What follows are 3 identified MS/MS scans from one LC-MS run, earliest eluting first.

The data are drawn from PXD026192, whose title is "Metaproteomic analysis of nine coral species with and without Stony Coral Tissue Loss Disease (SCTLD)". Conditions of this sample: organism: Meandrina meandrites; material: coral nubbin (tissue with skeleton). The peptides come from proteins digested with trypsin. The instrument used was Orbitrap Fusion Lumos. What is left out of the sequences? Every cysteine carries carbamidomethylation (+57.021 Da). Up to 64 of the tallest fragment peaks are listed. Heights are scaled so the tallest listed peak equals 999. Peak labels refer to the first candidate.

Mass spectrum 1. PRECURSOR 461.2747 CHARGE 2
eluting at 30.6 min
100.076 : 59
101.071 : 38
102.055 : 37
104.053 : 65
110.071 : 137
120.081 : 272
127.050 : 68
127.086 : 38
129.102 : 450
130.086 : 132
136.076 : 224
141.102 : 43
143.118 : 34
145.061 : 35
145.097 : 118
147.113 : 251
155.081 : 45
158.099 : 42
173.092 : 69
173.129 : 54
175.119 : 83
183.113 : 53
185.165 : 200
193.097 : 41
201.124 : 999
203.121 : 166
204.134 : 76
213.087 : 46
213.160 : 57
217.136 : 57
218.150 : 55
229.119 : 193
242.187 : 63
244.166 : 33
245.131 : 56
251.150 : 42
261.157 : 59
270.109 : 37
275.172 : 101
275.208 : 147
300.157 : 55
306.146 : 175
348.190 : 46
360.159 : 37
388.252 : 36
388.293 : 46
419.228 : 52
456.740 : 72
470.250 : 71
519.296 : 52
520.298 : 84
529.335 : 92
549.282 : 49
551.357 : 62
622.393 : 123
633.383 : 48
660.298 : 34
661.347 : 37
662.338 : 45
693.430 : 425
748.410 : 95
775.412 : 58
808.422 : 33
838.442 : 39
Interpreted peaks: y1 at 147.113; y2 at 275.208; y3 at 388.293; y4 at 551.357; y5 at 622.393; y6 at 693.430; b2 at 229.119; b3 at 300.157; y1-H2O at 129.102; y1-NH3 at 130.086; a2 at 201.124; internal IK at 242.187; internal AAY at 306.146; internal AYI at 348.190; internal IAAY at 419.228; imm(Y) at 136.076
Likeliest peptide: DIAAYIKK
Probability: 95%

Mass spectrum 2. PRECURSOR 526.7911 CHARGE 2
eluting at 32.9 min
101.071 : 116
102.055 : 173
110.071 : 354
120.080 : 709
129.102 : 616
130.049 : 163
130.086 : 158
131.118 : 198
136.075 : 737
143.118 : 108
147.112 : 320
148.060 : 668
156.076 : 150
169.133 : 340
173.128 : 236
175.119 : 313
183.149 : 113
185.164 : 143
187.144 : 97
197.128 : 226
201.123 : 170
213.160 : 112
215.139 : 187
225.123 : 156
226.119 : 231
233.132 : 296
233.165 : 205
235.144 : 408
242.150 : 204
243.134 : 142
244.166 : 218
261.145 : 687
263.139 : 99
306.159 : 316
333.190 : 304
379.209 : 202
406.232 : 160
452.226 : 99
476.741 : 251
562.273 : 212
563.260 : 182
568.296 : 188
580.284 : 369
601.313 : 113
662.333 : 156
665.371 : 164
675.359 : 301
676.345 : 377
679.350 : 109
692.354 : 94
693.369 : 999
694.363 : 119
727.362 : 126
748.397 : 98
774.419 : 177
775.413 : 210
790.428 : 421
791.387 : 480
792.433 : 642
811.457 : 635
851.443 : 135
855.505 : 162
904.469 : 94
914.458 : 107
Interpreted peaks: y1 at 148.060; y2 at 261.145; b2 at 242.150; b3 at 379.209; b5 at 580.284; b6 at 693.369; b7 at 792.433; y1-H2O at 130.049; y2-H2O at 243.134; b2-NH3 at 225.123; b5-H2O at 562.273; b5-NH3 at 563.260; b6-H2O at 675.359; b6-NH3 at 676.345; b7-NH3 at 775.413; a1 at 101.071; a6 at 665.371; internal IHSN at 452.226; imm(E) at 102.055; imm(H) at 110.071
Likeliest peptide: QIHSNIVLE
Probability: 95%

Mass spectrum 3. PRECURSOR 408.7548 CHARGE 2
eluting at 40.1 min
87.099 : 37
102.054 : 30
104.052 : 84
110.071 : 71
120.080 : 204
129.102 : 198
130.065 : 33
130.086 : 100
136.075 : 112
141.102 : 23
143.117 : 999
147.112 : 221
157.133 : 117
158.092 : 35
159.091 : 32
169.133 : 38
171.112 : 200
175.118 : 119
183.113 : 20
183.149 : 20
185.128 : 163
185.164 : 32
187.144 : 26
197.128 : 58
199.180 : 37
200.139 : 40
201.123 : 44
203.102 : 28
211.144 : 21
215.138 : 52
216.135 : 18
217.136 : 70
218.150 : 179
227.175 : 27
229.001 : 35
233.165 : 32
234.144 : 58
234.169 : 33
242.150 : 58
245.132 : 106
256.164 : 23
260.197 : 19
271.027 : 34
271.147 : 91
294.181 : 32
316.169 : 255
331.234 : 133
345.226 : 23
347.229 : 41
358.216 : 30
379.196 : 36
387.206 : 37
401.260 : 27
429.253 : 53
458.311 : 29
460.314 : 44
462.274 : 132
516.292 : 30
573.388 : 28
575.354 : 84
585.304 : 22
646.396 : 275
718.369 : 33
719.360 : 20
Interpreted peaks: y1 at 147.112; y2 at 218.150; y3 at 331.234; y4 at 462.274; y5 at 575.354; y6 at 646.396; b2 at 171.112; b3 at 242.150; y1-H2O at 129.102; y1-NH3 at 130.086; y2-H2O at 200.139; y2-NH3 at 201.123; a2 at 143.117; internal IA-CO at 157.133; internal IA at 185.128; internal LM-CO at 217.136; internal LM at 245.132; internal ALM at 316.169; internal LML at 358.216; internal IALM at 429.253; imm(M) at 104.052
Likeliest peptide: GIALMLAK
Probability: 90%